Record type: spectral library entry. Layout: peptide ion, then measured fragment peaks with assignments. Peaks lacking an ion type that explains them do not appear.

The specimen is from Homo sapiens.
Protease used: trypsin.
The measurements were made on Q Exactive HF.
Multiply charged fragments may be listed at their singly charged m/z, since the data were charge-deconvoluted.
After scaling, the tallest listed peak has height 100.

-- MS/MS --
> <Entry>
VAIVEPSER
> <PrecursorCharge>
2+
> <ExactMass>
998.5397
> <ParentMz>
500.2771
171.113; 33 b2 | 175.119; 51 y1 | 185.165; 71 internal IV-28 | 189.086; 12 internal SE-28 | 201.123; 9 internal VE-28 |
213.160; 18 internal IV | 217.082; 9 internal SE | 229.118; 12 internal VE | 284.195; 11 b3 | 488.246; 100 y4 |
599.277; 13 y5-18 | 617.286; 47 y5 | 716.356; 84 y6 | 829.437; 30 y7 | 900.475; 14 y8
Match confidence: 99%